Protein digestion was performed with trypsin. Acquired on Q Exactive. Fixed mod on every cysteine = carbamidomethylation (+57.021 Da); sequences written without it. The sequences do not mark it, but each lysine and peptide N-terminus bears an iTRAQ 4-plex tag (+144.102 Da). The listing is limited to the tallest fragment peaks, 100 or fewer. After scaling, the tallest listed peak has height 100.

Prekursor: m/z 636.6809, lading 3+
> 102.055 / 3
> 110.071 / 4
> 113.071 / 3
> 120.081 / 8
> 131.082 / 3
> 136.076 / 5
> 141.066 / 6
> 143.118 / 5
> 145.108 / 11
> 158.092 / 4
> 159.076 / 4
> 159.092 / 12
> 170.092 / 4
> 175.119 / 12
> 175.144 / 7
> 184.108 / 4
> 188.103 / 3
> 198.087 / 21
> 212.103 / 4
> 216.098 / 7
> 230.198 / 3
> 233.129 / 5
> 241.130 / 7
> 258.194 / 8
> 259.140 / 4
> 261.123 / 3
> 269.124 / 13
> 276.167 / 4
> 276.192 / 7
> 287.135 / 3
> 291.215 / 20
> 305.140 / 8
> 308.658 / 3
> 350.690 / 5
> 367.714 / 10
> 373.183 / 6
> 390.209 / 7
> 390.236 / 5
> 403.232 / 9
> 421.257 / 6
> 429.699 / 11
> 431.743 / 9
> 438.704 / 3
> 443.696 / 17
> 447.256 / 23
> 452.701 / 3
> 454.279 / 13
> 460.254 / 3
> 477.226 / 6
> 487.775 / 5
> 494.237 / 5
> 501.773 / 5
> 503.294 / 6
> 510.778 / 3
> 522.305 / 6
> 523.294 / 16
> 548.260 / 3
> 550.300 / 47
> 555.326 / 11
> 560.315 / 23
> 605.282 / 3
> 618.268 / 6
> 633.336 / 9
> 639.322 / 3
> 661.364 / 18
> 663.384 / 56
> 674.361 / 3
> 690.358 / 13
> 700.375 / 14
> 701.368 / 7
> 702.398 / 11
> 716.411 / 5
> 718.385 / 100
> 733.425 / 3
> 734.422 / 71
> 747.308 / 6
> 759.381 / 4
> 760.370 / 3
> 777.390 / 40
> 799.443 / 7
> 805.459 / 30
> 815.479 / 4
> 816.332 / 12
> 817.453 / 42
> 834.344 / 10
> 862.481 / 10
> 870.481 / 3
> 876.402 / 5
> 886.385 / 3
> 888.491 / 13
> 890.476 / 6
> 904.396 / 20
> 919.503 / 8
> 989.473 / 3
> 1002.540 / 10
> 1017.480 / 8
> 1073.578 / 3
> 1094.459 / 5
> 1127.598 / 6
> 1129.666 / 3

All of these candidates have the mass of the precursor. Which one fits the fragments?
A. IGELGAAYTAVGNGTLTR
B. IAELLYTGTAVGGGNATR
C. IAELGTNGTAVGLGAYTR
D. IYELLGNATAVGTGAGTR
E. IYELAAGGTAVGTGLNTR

Answer: E (IYELAAGGTAVGTGLNTR). Matched b and y ion counts: 8 for A, 3 for B, 3 for C, 8 for D and 17 for E.

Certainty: near certain
Labelled peaks:
- 102.055: immonium E
- 131.082: int GT-CO
- 136.076: immonium Y
- 141.066: int GT-H2O
- 145.108: intact tag
- 158.092: y1-NH3
- 159.076: int GT
- 175.119: y1
- 188.103: int NT-CO
- 198.087: int NT-H2O
- 216.098: int NT
- 230.198: a1
- 258.194: b1
- 259.140: y2-NH3
- 276.167: y2
- 287.135: int AGGT
- 350.690: y7-H2O++
- 373.183: y3-NH3
- 390.209: y3
- 421.257: b2
- 503.294: y4
- 522.305: a3
- 550.300: b3
- 560.315: y5
- 661.364: y6
- 663.384: b4
- 700.375: y7-H2O
- 716.411: b5-H2O
- 718.385: y7
- 734.422: b5
- 799.443: y8-H2O
- 805.459: b6
- 817.453: y8
- 862.481: b7
- 870.481: y9-H2O
- 888.491: y9
- 919.503: b8
- 1002.540: b9-H2O
- 1073.578: b10-H2O